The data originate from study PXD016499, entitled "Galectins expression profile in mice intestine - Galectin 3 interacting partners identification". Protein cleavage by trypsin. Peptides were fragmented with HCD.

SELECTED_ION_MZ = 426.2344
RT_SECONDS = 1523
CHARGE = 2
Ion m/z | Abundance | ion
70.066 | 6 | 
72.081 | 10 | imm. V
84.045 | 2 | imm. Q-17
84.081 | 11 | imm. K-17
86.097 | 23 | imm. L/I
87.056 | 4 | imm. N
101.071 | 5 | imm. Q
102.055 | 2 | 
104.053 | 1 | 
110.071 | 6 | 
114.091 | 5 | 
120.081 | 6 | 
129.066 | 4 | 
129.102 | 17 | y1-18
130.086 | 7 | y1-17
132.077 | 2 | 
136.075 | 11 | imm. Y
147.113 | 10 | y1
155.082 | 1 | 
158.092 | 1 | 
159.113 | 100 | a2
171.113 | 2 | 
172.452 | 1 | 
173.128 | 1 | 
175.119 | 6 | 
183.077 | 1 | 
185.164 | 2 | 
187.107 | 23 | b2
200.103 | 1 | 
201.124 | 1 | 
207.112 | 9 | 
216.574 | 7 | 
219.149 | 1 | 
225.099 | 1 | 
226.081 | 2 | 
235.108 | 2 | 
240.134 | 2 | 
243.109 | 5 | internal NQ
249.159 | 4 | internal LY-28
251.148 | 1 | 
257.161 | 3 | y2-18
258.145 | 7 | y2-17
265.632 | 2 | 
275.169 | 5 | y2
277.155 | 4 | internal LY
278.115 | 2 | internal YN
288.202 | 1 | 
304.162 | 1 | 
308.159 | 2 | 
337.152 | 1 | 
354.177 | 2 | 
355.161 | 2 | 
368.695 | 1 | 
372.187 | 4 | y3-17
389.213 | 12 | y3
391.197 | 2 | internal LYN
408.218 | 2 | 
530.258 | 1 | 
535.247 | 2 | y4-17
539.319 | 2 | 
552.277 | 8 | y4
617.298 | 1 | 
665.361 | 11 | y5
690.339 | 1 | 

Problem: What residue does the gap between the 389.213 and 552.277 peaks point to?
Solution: That is a gap of 163.064, so it matches tyrosine (Y) (residue mass 163.063).

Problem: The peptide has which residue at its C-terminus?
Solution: Lysine (K)

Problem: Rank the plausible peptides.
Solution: SVLYNQK
P(correct): 99%

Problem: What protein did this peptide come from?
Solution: UDP-glucuronosyltransferase 2A3 (Ugt2a3, Q8BWQ1), residues 129 to 135.